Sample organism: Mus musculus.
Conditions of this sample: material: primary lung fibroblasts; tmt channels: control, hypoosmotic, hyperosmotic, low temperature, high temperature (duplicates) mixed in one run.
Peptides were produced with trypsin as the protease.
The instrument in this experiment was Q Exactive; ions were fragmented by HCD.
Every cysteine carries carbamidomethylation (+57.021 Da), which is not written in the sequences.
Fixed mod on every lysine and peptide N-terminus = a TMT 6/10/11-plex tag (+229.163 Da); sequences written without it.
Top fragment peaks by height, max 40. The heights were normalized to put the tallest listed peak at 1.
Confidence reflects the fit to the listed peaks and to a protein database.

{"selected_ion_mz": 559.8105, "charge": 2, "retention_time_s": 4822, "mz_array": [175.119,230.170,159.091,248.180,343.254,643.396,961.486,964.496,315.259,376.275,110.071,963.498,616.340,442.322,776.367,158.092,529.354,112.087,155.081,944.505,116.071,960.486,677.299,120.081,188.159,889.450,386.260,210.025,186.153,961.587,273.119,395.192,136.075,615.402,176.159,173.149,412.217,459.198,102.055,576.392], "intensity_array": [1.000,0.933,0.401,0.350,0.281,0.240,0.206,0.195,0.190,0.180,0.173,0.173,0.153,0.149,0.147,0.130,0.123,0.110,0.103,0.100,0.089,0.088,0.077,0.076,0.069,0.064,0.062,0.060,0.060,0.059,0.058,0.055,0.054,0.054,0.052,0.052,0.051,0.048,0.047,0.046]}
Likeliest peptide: IVSNWDR
Confidence in the match: confident
Modifications: only the fixed ones | Molecular formula: C47[13C]4H80N13[15N]O14 | Matched intensity: 62% | Backbone bonds with an ion: 5 of 6 | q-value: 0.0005 | Protein's organism: Mus musculus | Residues the ladder does not order: W5-D6
Fragment assignments:
ion	m/z
imm R-NH3	112.087
y(1)-NH3	158.092
imm W	159.091
y(1)	175.119
intact tag	230.170
y(2)-NH3	273.119
a(1)	315.259
b(1)	343.254
b(2)	442.322
y(3)-NH3	459.198
b(3)	529.354
a(4)	615.402
b(4)	643.396
y(5)	677.299
y(6)	776.367
b(6)	944.505